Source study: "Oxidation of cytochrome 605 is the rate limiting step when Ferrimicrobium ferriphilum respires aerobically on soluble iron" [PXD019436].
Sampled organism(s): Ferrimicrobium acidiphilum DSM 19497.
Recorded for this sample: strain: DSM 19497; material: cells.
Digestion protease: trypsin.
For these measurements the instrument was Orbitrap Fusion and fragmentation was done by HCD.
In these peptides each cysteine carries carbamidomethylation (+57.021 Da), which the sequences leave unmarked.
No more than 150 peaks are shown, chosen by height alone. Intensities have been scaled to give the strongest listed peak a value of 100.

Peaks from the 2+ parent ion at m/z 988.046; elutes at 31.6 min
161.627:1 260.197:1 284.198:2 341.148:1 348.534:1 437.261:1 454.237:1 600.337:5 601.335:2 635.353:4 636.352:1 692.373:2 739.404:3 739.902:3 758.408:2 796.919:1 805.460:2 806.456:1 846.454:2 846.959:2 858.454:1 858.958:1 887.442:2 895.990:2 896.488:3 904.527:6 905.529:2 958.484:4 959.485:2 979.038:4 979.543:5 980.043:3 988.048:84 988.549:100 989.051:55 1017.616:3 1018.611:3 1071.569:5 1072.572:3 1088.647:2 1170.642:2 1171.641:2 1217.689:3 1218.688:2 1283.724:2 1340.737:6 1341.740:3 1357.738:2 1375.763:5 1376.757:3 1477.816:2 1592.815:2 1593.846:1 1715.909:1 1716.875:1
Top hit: IAVVDHGLVIAEGTPNELK (confidence 99%)
Mods: none
Molecular formula: C88H147N23O28
Theoretical neutral mass: 1974.0786 Da
Protein: Daunorubicin/doxorubicin resistance ATP-binding protein DrrA (drrA1, A0A0D8FWB1)
Annotated peaks:
260.197	y2 +LK
600.337	y5 +PNE
758.408	y7 +GT
887.442	y8 +E
958.484	y9 +A
1071.569	y10 +I
1170.642	y11 +V
1283.724	y12 +L
1340.737	y13 +G
1477.816	y14 +H
739.404	y14(2+)
1592.815	y15 +D
796.919	y15(2+)
846.454	y16(2+) +V
895.990	y17(2+) +V
284.198	b3 +IAV
635.353	b6 +VDH
692.373	b7 +G
805.460	b8 +L
904.527	b9 +V
1017.616	b10 +I
1088.647	b11 +A
1217.689	b12 +E
1375.763	b14 +GT
1715.909	b17 +PNE
858.454	b17(2+)
1357.738	b14-H2O
979.038	precursor-H2O(2+)
988.048	precursor(2+)
341.148	int. PNE
636.352	b6 13C
739.902	y14(2+) 13C
806.456	b8 13C
846.959	y16(2+) 13C
858.958	b17(2+) 13C
896.488	y17(2+) 13C
905.529	b9 13C
959.485	y9 13C
979.543	precursor-H2O(2+) 13C
980.043	precursor-H2O(2+) 13C2
988.549	precursor(2+) 13C
989.051	precursor(2+) 13C2
1018.611	b10 13C
1072.572	y10 13C
1171.641	y11 13C
1218.688	b12 13C
1341.740	y13 13C
1376.757	b14 13C